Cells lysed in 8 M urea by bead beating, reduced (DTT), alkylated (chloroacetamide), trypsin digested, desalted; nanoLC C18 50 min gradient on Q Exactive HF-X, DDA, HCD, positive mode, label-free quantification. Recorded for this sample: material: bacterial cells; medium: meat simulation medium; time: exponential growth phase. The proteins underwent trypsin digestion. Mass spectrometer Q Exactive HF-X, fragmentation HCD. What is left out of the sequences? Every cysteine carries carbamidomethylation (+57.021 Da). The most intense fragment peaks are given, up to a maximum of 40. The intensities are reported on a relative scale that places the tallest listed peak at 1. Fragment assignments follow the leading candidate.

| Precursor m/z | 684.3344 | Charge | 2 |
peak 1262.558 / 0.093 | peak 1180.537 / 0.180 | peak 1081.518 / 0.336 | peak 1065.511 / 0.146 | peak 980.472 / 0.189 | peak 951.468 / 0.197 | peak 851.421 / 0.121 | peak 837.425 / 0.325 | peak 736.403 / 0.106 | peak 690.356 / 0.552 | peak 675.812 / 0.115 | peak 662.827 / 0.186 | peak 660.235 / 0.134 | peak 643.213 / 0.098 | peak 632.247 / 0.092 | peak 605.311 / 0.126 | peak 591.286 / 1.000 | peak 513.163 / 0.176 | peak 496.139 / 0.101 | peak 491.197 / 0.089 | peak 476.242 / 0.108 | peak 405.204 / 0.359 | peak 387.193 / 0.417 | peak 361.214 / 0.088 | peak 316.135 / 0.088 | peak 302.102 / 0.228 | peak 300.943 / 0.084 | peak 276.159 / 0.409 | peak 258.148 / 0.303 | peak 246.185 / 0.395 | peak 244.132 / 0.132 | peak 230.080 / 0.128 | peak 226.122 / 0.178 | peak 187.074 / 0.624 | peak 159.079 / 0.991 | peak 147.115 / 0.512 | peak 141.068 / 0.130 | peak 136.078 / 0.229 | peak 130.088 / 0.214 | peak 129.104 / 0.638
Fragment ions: 129.104 = y(1)-H2O | 130.088 = y(1)-NH3 | 147.115 = y(1) | 246.185 = y(2) | 361.214 = y(3) | 476.242 = y(4) | 605.311 = y(10)^2 | 675.812 = precursor-NH3^2 | 736.403 = y(6) | 851.421 = y(7) | 980.472 = y(8) | 1081.518 = y(9)
Top candidate: [Carbamyl]-DKTEDFIDDVK
Match confidence: 80%
Measured neutral mass: 1366.654 Da